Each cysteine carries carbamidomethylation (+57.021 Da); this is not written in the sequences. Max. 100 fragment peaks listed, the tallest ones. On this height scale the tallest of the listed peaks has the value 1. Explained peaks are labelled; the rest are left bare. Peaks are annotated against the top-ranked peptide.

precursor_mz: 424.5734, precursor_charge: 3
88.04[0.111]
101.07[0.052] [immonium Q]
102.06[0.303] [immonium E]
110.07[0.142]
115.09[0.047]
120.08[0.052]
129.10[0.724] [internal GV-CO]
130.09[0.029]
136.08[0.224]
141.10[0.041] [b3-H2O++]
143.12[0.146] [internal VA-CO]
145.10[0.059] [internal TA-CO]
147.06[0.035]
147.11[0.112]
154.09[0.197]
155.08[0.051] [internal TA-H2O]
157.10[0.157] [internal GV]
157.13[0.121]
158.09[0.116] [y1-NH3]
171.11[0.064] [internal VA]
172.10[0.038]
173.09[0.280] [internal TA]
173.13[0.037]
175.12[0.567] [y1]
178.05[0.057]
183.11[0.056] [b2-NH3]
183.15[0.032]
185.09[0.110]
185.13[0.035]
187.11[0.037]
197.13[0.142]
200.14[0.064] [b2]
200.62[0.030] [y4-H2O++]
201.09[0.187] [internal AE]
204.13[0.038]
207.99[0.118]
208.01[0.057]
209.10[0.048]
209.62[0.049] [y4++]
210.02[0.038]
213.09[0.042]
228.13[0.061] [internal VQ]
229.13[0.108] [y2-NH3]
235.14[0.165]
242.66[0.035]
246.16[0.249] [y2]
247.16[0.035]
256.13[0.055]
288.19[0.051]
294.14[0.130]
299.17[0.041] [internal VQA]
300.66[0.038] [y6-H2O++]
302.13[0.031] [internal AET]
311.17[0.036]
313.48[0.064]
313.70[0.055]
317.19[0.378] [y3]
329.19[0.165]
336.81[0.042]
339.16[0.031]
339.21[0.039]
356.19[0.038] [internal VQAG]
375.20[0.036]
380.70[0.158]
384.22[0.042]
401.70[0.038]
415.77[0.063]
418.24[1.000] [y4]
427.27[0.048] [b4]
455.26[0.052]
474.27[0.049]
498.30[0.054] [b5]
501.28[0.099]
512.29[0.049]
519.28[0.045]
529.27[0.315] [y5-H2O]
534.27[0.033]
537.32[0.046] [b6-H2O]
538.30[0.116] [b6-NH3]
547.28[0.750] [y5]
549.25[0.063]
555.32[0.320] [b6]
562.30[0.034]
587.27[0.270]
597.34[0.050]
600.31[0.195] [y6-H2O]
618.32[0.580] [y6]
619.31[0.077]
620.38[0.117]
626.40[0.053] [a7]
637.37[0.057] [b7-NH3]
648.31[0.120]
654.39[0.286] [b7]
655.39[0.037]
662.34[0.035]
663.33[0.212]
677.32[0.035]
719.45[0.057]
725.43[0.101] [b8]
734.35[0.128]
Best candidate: AKVQAGVAETAAR 0.98
PTMs: none
Chemical formula: C53H94N18O18
Backbone bonds with an ion: 10 of 12
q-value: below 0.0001
Source protein: N-ethylammeline chlorohydrolase (RAM_47565, A0A9R0P7W5)
Location: 420-432
Species: Amycolatopsis mediterranei
Order not shown by the fragments: A1-K2, V3-Q4

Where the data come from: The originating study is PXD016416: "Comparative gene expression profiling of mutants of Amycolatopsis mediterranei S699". Organism: Amycolatopsis mediterranei S699. Experimental condition: material: cells. The protein sample was treated with trypsin for digestion. Acquisition was done on Q Exactive.